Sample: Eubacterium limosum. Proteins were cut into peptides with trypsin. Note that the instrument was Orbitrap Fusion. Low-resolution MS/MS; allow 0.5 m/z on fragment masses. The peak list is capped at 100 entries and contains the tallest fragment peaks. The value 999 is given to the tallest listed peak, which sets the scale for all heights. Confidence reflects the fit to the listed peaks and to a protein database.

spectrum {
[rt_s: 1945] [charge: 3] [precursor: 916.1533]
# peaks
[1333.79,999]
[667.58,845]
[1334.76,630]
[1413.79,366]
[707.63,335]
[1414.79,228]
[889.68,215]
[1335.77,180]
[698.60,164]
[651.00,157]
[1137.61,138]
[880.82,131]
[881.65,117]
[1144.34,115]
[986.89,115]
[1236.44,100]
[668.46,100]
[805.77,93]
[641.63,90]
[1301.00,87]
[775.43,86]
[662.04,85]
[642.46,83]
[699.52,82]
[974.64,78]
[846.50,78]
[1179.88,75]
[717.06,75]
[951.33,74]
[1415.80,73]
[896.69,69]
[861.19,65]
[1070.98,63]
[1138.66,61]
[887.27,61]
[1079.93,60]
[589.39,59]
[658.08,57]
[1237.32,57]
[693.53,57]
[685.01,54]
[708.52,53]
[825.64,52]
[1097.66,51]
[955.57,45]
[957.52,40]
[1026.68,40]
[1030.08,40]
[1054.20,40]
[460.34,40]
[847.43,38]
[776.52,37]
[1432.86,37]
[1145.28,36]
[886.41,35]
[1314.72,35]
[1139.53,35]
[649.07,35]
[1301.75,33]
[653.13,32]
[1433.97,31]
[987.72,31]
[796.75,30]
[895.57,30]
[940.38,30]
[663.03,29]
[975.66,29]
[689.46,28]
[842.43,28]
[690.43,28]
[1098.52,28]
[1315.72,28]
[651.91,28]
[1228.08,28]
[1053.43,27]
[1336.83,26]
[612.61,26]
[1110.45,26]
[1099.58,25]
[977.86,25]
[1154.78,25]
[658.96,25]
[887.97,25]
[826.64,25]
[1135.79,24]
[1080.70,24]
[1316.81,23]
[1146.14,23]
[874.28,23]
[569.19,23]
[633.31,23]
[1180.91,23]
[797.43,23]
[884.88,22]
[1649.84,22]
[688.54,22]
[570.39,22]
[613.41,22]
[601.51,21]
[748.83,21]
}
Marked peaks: y12 = 1333.79 | y12^2+ = 667.58 | y12 13C = 1334.76 | b14 = 1413.79 | b14^2+ = 707.63 | b14 13C = 1414.79 | b14-H2O^2+ = 698.60 | y10 = 1137.61 | b22^2+ = 1144.34 | b19^2+ = 986.89 | b24^2+ or y11 = 1236.44 | b16^2+ = 805.77 | b6 = 641.63 | b25^2+ or y25-H2O^2+ = 1301.00 | y7 = 775.43 | y9 = 974.64 | y8 = 846.50 | y13^2+ = 717.06 | y10 13C = 1138.66 | y5 = 589.39 | b11 = 1097.66 | b9 = 955.57 | b10 = 1026.68 | b20^2+ = 1030.08 | y4 = 460.34 | y8 13C = 847.43 | y7 13C = 776.52 | y13 = 1432.86 | b13 = 1314.72 | y13 13C = 1433.97 | y9 13C = 975.66 | b8 = 842.43 | b11 13C = 1098.52 | b12 = 1154.78 | y15 = 1649.84 | y6 = 688.54
Candidate peptides:
1. KQSLAISNIAAGC(cam)VPVYQASVEAIEK (prob. 99%)
Formula: C120H200N32O39S
Theoretical neutral mass: 2745.4371 Da
Mass error: +0.3 ppm
Explained intensity: 63%
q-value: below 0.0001
Neutral mass: 2745.438 Da